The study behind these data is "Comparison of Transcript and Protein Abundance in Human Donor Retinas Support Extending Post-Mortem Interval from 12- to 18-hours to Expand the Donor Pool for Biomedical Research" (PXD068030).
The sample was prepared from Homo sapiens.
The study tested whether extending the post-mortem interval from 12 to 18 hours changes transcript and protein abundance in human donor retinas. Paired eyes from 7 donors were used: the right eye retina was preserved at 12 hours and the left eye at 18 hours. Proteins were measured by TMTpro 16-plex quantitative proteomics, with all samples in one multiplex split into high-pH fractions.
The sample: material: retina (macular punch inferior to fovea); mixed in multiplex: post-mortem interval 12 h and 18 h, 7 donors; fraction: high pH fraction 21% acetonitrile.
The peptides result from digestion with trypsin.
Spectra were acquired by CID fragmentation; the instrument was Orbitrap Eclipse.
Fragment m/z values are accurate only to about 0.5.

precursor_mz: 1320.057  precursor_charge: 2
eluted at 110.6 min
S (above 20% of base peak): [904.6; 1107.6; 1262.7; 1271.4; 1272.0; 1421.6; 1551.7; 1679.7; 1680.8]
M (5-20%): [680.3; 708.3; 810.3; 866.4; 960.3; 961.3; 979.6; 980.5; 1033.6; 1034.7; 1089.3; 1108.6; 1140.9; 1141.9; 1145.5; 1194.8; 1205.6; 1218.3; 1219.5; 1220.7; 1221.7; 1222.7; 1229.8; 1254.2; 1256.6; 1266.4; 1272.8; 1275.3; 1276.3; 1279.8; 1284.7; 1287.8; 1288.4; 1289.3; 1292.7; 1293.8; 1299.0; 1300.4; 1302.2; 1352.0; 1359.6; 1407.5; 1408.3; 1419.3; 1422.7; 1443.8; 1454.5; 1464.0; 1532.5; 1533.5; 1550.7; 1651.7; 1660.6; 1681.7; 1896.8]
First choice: [TMTpro]-FVEWLQNAEEESES[Phospho]EGEEN
P(correct): 0.50
Other possibilities: [TMTpro]-FVEWLQNAEEES[Phospho]ESEGEEN, probability 0.40
The site of the modification is ambiguous.
Source protein: eIF5-mimic protein 1 (BZW2, Q9Y6E2)
Residues: 401-419
Labelled peaks (best match): 680.3 b3+, 866.4 b4+, 960.3 y8+, 961.3 y8+ M+1, 979.6 b5+, 980.5 b5+ M+1, 1089.3 y9+, 1107.6 b6+, 1108.6 b6+ M+1, 1218.3 y10+, 1221.7 b7+, 1222.7 b7+ M+1, 1271.4 p-H3PO4++, 1292.7 b8+, 1421.6 b9+, 1422.7 b9+ M+1, 1532.5 y13+, 1533.5 y13+ M+1, 1550.7 b10+, 1660.6 y14+, 1679.7 b11+, 1680.8 b11+ M+1